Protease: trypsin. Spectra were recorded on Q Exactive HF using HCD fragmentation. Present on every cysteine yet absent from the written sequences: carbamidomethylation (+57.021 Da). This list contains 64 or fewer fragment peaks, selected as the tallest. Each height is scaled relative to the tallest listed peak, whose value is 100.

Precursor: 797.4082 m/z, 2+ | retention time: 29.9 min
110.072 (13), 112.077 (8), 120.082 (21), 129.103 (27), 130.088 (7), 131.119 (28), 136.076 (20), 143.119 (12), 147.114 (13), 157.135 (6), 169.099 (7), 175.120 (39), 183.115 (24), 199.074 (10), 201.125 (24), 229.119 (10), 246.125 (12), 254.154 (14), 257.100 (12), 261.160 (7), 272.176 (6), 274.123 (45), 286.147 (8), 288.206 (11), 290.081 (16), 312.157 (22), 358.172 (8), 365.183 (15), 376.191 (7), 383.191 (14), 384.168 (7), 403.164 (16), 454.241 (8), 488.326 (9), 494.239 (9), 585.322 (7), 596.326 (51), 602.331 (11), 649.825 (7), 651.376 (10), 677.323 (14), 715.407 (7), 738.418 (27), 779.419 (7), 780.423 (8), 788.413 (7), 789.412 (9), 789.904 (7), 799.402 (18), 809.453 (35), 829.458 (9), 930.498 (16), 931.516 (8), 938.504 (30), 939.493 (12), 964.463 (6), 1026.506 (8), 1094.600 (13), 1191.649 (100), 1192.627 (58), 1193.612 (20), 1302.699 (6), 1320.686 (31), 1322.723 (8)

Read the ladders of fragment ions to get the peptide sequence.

The precursor m/z of 797.4082 at charge 2+ translates to a neutral mass of 1592.802 Da.

Reading from the C-terminal end, the y series starts at water plus a proton (19.018):
y1 175.120: +156.102 = R
y2 288.206: +113.086 = L/I
y4 488.326: +200.120 = a mass that would fit L/I + S, or T + V
y5 651.376: +163.050 = Y
y6 738.418: +87.042 = S
y7 809.453: +71.035 = A
y8 938.504: +129.051 = E
y? 1094.600: +156.096 = a mass that would fit R, or G + V
y? 1191.649: +97.049 = P
y? 1320.686: +129.037 = E
Whole peptide (MH+) minus the last y ion: 273.12 = a mass that would fit C(+57.02) + L/I, or S + W

The b series goes from the N-terminus, and its starting value is a proton (1.007):
b2 274.123: +273.116 = a mass that would fit C(+57.02) + L/I, or S + W
b3 403.164: +129.041 = E

What the steps support is (273.116 Da)EP(156.096 Da)EASY(200.120 Da)LR; they leave the rest open. Any L could be I.

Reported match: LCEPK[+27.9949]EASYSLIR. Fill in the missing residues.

The gap of 273.116 is LC[+57.0215], calculated 273.115.
The gap of 156.096 is K[+27.9949], calculated 156.090.
The gap of 200.120 is SL, calculated 200.116.
Whole peptide: calculated 1592.787 Da, measured 1592.802.

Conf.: 90%
Marked peaks: Imm-Y (136.076), y1 (175.120), int(SL-H2O) (183.115), int(SL) (201.125), a2 (246.125), b2 (274.123), y2 (288.206), int(CE) (290.081), b6-H2O 2+ (384.168), b3 (403.164), y4 (488.326), y10 2+ (596.326), y5 (651.376), y6 (738.418), parent-H2O 2+ (788.413), y7 (809.453), y8 (938.504), y9 (1094.600), y10 (1191.649), y11-H2O (1302.699), y11 (1320.686)